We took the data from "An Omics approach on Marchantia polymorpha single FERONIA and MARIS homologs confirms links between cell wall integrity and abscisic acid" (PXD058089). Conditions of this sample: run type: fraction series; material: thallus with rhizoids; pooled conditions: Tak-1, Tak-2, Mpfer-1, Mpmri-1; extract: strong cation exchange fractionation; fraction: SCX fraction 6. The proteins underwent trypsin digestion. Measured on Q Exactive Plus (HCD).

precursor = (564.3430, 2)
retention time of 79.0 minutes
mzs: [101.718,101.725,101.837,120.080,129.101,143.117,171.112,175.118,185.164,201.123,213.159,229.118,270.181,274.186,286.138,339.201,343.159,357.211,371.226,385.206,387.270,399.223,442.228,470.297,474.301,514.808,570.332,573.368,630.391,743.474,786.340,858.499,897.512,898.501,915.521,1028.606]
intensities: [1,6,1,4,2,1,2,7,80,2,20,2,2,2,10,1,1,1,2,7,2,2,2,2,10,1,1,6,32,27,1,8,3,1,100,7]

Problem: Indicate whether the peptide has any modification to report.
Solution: No, none.

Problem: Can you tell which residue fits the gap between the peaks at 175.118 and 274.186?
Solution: The difference is 99.068, which corresponds to valine (V), residue mass 99.068.

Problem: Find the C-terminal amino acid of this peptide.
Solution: It is arginine (R).

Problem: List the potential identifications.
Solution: VIGDLGVSLVR (almost certain)

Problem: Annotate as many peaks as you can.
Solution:
mz,ion
143.117,int IG-CO
171.112,int IG
175.118,y(1)
185.164,a(2)
201.123,int SL
213.159,b(2)
229.118,int DL
270.181,b(3)
274.186,y(2)
286.138,int IGD
343.159,int GDLG
357.211,a(4)
385.206,b(4)
387.270,y(3)
399.223,int IGDL
474.301,y(4)
514.808,y(10) 2+
573.368,y(5)
630.391,y(6)
743.474,y(7)
858.499,y(8)
897.512,y(9)-H2O
898.501,y(9)-NH3
915.521,y(9)
1028.606,y(10)

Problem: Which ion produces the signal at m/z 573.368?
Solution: The peak at m/z 573.368 is assigned to y(5), which represents the last 5 residues (VSLVR), charge 1+.

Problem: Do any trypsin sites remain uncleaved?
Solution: No, none.